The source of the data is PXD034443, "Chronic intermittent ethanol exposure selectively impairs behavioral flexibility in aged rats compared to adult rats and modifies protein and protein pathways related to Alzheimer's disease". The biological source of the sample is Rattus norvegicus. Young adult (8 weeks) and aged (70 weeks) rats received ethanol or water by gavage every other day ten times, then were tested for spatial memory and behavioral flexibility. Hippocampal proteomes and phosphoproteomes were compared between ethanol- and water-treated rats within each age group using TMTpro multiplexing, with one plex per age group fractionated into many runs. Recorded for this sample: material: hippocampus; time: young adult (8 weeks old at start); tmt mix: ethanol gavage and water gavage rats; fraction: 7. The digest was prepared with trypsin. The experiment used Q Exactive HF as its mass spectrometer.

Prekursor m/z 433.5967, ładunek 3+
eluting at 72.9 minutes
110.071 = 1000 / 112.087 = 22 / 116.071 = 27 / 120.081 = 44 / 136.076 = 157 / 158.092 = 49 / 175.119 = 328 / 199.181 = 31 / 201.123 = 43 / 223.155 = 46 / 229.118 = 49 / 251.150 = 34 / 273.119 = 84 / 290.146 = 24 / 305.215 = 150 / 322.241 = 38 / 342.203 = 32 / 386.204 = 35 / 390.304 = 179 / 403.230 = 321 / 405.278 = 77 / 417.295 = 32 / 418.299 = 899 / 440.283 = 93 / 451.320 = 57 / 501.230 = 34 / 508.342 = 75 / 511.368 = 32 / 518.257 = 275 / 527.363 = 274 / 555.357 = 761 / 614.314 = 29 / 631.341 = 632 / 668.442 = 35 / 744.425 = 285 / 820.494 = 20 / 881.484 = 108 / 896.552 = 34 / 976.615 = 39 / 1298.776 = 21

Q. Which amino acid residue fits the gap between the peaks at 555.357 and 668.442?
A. The match is leucine or isoleucine (L/I): gap 113.085, residue mass 113.084.

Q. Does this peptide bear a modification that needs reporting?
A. Yes. Present: a TMTpro tag on the N-terminus.

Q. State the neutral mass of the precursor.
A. 1297.768 Da; that is (m/z − 1.00728) times 3.

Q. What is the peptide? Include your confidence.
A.
* (tmtpro)-LHILDLDR | firm

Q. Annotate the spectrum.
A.
mz,ion
110.071,immonium H
112.087,immonium R-17
158.092,y1-17
175.119,y1
201.123,int. LD-28
223.155,int. HI-28
229.118,int. LD
251.150,int. HI
273.119,y2-17
290.146,y2
305.215,whole tag
342.203,int. ILD
386.204,y3-17
390.304,a1
403.230,y3
418.299,b1
501.230,y4-17
518.257,y4
527.363,a2
555.357,b2
614.314,y5-17
631.341,y5
668.442,b3
744.425,y6
881.484,y7
896.552,b5
1298.776,precursor

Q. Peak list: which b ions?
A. b1, b2, b3 and b5.

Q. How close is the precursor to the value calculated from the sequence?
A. m/z (calc) = 433.5966; error = +0.3 ppm.

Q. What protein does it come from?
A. Similar to leucine rich repeat containing 10 (Predicted) (Lrrc10b, A6I032), residues 184 to 191.

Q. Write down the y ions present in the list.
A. y1, y2, y3, y4, y5, y6 and y7.